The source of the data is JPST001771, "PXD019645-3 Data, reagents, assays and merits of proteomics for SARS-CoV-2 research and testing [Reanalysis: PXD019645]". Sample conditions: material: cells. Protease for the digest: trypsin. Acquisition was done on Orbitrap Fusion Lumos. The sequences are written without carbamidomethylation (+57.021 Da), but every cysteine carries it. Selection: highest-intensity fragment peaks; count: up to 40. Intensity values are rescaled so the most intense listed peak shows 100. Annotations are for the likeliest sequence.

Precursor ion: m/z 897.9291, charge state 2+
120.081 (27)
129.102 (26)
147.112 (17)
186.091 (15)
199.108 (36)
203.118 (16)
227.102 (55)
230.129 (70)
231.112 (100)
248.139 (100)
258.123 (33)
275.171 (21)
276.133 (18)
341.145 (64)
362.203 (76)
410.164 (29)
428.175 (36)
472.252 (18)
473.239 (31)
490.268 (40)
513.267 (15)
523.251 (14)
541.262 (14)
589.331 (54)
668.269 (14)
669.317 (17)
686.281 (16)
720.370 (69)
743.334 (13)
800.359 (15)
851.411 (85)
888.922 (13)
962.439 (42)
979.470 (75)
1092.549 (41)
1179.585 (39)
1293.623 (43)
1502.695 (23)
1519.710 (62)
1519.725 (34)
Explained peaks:
147.112 y1
275.171 y3
362.203 y4
589.331 y6
720.370 y7
851.411 y8
979.470 y9
1092.549 y10
1179.585 y11
1293.623 y12
1519.725 y14
276.133 b2
129.102 y1-18
472.252 y5-18
473.239 y5-17
962.439 y9-17
258.123 b2-18
686.281 b6-17
248.139 a2
888.922 parent-18^2
199.108 int PE-28
227.102 int PE
341.145 int PEN
428.175 int PENS
541.262 int PENSL
669.317 int PENSLQ
120.081 imm(F)
Top hit: QFPENSLQMMVQSGAK
Est. probability: 99%
Molecular formula: C76H123N21O25S2; Theoretical neutral mass: 1793.8440 Da; Mass error: -0.2 ppm; Matched intensity: 72%; Bond coverage: 11 of 15; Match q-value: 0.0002; Precursor neutral mass: 1793.844 Da; Stretches of unproven order: Q1-F2, P3-E4, V11-Q12, G14-A15